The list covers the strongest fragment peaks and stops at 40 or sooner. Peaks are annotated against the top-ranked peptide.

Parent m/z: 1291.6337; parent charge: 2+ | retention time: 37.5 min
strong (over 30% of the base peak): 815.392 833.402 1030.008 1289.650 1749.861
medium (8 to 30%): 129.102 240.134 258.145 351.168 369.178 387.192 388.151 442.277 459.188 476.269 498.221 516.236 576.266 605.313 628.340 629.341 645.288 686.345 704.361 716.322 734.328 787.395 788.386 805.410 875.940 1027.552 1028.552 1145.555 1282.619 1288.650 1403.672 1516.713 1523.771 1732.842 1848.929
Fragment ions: 476.27: y4 | 605.31: y5 +E | 1523.77: y13 | 1749.86: y15 +PE | 1848.93: y16 +V | 258.15: b2 +EK | 387.19: b3 +E | 516.24: b4 +E | 734.33: b6 +FA | 833.40: b7 +V | 129.10: y1-H2O | 1732.84: y15-NH3 | 240.13: b2-H2O | 369.18: b3-H2O | 498.22: b4-H2O | 645.29: b5-H2O | 716.32: b6-H2O | 815.39: b7-H2O | 805.41: a7 | 1282.62: p-H2O 2+
Best match: EKEEFAVPENSSVQQFKEEISK
Match probability: 90%
Precursor error: -0.7 ppm
Protein match: Ubiquilin-1 (UBQLN1, Q9UMX0)
Residues: 46-67
Species: Homo sapiens
Observed mass: 2581.253 Da

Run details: Organism(s): Homo sapiens. Experimental condition: run type: fraction series; strain: HCCLM3; material: cells; health: hepatocellular carcinoma; method: Q Exactive, data-dependent LC-MS/MS. Fragmented by HCD.